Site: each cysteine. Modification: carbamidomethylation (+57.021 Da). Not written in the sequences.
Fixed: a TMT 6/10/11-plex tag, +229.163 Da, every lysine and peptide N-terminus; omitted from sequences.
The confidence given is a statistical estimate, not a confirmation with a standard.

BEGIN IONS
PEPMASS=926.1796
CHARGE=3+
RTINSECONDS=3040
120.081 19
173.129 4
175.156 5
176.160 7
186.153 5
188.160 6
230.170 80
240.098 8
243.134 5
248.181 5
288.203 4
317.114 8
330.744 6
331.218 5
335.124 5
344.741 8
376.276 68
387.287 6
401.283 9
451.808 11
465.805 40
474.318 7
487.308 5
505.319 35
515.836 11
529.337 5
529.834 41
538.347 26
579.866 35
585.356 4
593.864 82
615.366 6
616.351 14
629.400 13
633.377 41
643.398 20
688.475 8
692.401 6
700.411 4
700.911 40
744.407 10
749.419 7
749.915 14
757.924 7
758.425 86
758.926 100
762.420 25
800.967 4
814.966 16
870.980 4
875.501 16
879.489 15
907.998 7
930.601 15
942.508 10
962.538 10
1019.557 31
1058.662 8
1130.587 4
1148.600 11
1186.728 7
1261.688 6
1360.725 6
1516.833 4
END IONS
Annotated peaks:
230.170 whole tag
243.134 internal LE
331.218 b_1
344.741 b_2^2
376.276 y_1
401.283 b_3^2
465.805 b_4^2
487.308 y_2-18
505.319 y_2
529.834 b_5^2
585.356 b_6-17^2
593.864 b_6^2
615.366 y_3-18
616.351 y_3-17
633.377 y_3
643.398 b_7^2
688.475 b_2
692.401 b_8-17^2
700.911 b_8^2
744.407 y_4-18
749.419 b_9-18^2
749.915 b_9-17^2
758.425 b_9^2
758.926 b_9^2 13C
762.420 y_4
814.966 b_10^2
870.980 b_11-17^2
875.501 y_5
879.489 b_11^2
907.998 b_12^2
930.601 b_4
942.508 b_13-18^2
962.538 y_6
1019.557 y_7
1058.662 b_5
1130.587 y_8-18
1148.600 y_8
1186.728 b_6
1261.688 y_9
Leading candidate: TKLEQQVDDLEGSLEQEK
Assignment confidence: 99%
Also possible: none found
Chemical formula: C111[13C]12H205N26[15N]3O42; Theoretical neutral mass: 2775.5111 Da; Intensity explained: 81%; Neutral mass: 2775.517 Da; Residues whose order the peaks leave open: none

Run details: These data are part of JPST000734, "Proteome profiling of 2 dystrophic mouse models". The sample was sourced from Mus musculus. Recorded for this sample: strain: C57BL/6 background; material: tibialis anterior muscle; health: mixed: healthy and Duchenne muscular dystrophy models; time: 80 weeks of age; multiplexed genotypes: wild type, mdx, mdx52 (3 mice each); fraction: IEF fraction 13. Protease used: trypsin. Setup: Q Exactive, HCD.